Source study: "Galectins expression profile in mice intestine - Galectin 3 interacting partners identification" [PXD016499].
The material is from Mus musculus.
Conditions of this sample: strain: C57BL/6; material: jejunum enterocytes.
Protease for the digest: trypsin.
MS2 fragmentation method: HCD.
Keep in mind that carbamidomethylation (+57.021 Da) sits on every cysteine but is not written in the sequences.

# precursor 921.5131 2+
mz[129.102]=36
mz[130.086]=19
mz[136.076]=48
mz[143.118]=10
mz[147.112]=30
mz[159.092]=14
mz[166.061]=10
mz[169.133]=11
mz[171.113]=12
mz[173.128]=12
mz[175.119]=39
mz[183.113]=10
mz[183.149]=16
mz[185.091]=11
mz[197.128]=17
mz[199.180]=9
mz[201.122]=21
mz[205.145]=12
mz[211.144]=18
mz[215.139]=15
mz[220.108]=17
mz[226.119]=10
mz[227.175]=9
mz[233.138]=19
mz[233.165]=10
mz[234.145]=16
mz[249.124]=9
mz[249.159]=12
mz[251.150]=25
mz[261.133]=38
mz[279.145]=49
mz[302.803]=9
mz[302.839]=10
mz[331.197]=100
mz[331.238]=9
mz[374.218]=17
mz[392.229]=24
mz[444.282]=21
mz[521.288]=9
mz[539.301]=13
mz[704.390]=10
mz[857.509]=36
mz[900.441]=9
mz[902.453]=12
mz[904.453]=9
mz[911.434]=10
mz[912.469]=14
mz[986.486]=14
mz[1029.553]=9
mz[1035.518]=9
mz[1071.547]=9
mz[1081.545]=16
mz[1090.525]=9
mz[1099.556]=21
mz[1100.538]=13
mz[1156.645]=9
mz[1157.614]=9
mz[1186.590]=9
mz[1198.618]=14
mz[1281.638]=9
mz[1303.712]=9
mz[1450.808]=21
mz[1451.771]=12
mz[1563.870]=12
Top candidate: [Acetyl]-VHIFFQDGLVTVIPSK (confidence 0.65); or something unlisted (confidence 0.35)
Peak assignments:
y1-H2O	129.102
y1-NH3	130.086
internal GL-CO	143.118
y1	147.112
internal GL	171.113
internal VT-CO	173.128
internal VT-H2O	183.113
internal IP-CO	183.149
internal PS	185.091
internal VT	201.122
internal IP	211.144
y2	234.145
a2	251.150
b2-H2O	261.133
b2	279.145
y3	331.197
b3-H2O	374.218
b3	392.229
y4	444.282
b4-H2O	521.288
b4	539.301
b7-H2O	911.434
b8	986.486
b9-H2O	1081.545
b9	1099.556
y11	1156.645
b10	1198.618
b11-H2O	1281.638
y12	1303.712
y13	1450.808
y14	1563.870